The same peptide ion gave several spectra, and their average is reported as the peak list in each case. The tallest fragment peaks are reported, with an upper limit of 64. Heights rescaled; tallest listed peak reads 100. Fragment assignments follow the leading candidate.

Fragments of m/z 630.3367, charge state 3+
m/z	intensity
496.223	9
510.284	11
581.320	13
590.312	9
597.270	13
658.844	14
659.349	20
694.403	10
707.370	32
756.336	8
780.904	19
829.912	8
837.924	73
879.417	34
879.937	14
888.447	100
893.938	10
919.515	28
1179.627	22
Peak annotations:
496.223,internal-NFPH
510.284,y4
581.320,y5
590.312,y10^2
658.844,y11^2
659.349,y11^2 M+1
694.403,y6
707.370,y12^2
780.904,y13^2
837.924,y14^2
879.937,y15-NH3^2
888.447,y15^2
919.515,y8
1179.627,y10
Peptide call: ITNFPHPYPQLASLYK (confidence 0.99)
Intensity explained: 84%
Cleavages seen: 10 of 15

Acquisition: Sample source (organism): Zea mays. The fragments were produced by CID.